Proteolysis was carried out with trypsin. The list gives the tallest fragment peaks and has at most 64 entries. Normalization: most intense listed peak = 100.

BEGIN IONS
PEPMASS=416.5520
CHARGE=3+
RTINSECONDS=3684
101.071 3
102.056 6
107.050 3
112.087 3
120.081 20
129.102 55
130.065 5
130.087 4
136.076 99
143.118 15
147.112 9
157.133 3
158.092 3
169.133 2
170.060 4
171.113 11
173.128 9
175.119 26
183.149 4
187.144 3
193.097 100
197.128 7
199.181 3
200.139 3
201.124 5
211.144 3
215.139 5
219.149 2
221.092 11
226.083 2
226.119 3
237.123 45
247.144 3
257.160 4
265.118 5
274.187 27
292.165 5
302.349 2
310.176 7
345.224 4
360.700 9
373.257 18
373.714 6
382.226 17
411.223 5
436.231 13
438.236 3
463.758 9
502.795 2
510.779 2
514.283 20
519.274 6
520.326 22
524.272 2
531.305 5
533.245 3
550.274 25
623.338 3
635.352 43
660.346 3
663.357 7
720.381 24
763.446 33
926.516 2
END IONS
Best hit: GYTYKDFVVR
P(correct): 99%
Other possibilities: nothing close
Modified residues: none
Molecular formula: C59H86N14O16
Precursor error: -0.4 ppm
Explained intensity: 64%
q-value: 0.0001
Peak assignments:
imm R-NH3: 112.09
imm F: 120.08
imm Y: 136.08
y1-NH3+: 158.09
y1+: 175.12
a2+: 193.10
FV-CO internal: 219.15
b2+: 221.09
YT-CO internal: 237.12
FV internal: 247.14
y2-NH3+: 257.16
YT internal: 265.12
y2+: 274.19
YK internal: 292.17
y3+: 373.26
y6-NH3++: 373.71
y6++: 382.23
y7++: 463.76
y8++: 514.28
y4+: 520.33
y5+: 635.35
y6+: 763.45
y7+: 926.52